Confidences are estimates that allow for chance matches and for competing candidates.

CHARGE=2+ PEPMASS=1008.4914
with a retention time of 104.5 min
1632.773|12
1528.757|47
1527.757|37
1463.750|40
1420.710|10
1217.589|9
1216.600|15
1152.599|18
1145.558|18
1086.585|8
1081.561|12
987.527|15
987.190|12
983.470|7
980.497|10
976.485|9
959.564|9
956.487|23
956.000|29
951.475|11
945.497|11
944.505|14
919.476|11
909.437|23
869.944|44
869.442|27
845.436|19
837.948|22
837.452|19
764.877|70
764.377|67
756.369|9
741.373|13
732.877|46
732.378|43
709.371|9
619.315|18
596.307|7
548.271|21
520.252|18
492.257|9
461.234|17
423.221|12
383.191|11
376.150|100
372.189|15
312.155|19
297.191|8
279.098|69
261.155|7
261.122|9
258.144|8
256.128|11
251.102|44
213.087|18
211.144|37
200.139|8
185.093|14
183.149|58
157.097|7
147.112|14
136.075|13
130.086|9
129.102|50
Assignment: DYPLPDVAHVTM[+15.9949]LSAS[+27.9949]QK
Probability correct: 90%
Formula: C88H138N22O30S
Mass error: +0.6 ppm
Matched intensity: 72%
Protein: Cytochrome c oxidase subunit 4 isoform 1, mitochondrial (Cox4i1, P19783)
Location: 43-60
Protein's organism: Mus musculus
Residues whose order the peaks leave open: D1-Y2, P5-V7, H9-V10, T11-L13, A15-Q17
Peak annotations: 129.10 is y1-H2O, 130.09 is y1-NH3, 136.08 is imm. Y, 147.11 is y1, 251.10 is a2, 258.14 is y2-NH3, 279.10 is b2, 312.16 is int PDV, 372.19 is y3-H2O, 376.15 is b3, 383.19 is int PDVA, 423.22 is int PLPD, 461.23 is y4, 520.25 is int PDVAH, 548.27 is y5, 619.32 is int PDVAHV, 732.38 is y14-CH4SO 2+, 732.88 is y14-CH4SO 2+ isotope, 764.38 is y14 2+, 764.88 is y14 2+ isotope, 837.45 is y16-CH4SO 2+, 837.95 is y16-CH4SO 2+ isotope, 845.44 is y8-CH4SO, 869.44 is y16 2+, 869.94 is y16 2+ isotope, 909.44 is y8, 944.51 is y9-CH4SO, 976.49 is parent-CH4SO 2+, 1081.56 is y10-CH4SO, 1145.56 is y10, 1152.60 is y11-CH4SO, 1216.60 is y11, 1463.75 is y14-CH4SO, 1527.76 is y14, 1528.76 is y14 isotope

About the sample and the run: The sample comes from Mus musculus. The sample: genotype: wild type; material: heart; extract: integral membrane fraction (carbonate-extracted); time: adult. The digesting enzyme was trypsin.